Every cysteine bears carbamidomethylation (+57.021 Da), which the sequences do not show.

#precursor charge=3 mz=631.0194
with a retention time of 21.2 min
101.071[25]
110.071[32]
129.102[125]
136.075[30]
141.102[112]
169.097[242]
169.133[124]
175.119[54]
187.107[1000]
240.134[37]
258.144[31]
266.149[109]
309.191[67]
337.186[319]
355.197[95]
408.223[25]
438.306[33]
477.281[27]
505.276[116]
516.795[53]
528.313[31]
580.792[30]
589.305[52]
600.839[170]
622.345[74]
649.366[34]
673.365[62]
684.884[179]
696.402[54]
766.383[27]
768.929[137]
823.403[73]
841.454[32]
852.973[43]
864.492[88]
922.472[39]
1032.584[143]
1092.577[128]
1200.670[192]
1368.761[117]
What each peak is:
ion	m/z
y(2)	187.107
y(4)	355.197
b(2)	258.144
b(5)	528.313
b(7)	696.402
b(9)	864.492
b(11)	1032.584
b(11)²⁺	516.795
b(13)	1200.670
b(13)²⁺	600.839
b(14)²⁺	649.366
b(15)	1368.761
b(15)²⁺	684.884
b(17)²⁺	768.929
b(19)²⁺	852.973
y(2)-H2O	169.097
y(4)-H2O	337.186
b(2)-H2O	240.134
int(PAP)	266.149
int(PAPAPA)	505.276
Best candidate: KEAAKPAPAPAPAPAPAPAPA (0.99)
Theoretical neutral mass: 1890.0363 Da
Precursor error: +0.0 ppm
Explained intensity: 73%
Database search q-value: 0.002
Protein match: Myosin light chain 4 (MYL4, P12829)
Protein's organism: Homo sapiens
Stretches of unproven order: K1-E2, A3-K5, P6-A7, P8-A9, P10-A11, P12-A13, P16-A17, P18-A19, P20-A21

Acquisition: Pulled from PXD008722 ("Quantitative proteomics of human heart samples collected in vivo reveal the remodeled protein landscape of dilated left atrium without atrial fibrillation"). The sample comes from Homo sapiens. Recorded for this sample: material: right atrium biopsy; clinical group: mitral valve regurgitation; fraction: 3. The proteins were cleaved with trypsin. MS2 spectra: HCD, acquired on Q Exactive.